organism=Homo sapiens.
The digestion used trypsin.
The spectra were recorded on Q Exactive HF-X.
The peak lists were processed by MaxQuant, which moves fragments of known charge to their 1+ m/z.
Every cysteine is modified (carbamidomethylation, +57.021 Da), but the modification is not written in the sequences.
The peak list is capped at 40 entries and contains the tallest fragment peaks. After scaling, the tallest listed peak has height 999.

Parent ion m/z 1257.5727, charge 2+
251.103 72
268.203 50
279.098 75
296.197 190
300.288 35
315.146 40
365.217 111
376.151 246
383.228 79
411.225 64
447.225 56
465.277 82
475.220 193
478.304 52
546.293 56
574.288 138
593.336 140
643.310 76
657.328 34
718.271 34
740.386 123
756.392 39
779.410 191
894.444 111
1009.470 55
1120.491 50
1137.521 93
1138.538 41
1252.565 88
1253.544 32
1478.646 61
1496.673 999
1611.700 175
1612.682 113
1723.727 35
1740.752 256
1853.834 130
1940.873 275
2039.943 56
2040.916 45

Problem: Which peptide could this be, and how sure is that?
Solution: {"DYPVVSIEDPFDQDDWGAWQK(+4.03)": 0.99}

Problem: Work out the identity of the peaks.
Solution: y3 (465.277), y5 (593.336), y6 (779.410), y7 (894.444), y8 (1009.470), y9 (1137.521), y10 (1252.565), y12 (1496.673), y13 (1611.700), y14 (1740.752), y15 (1853.834), y16 (1940.873), y17 (2039.943), b2 (279.098), b3 (376.151), b4 (475.220), b5 (574.288), y9-NH3 (1120.491), y14-NH3 (1723.727), b6-H2O (643.310), b7-H2O (756.392), a2 (251.103), a4 (447.225), a5 (546.293), int. PVV (296.197), int. WQ (315.146), int. PVVS (383.228), int. PFDQDD (718.271)

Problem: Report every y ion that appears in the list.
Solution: y3, y5, y6, y7, y8, y9, y10, y12, y13, y14, y15, y16 and y17.

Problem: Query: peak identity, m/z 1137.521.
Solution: Peak m/z 1137.521 -> y9: the last 9 residues (QDDWGAWQK), charge 1+.

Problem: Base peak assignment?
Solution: At m/z 1496.673: y12, corresponding to the last 12 residues (PFDQDDWGAWQK), charge 1+.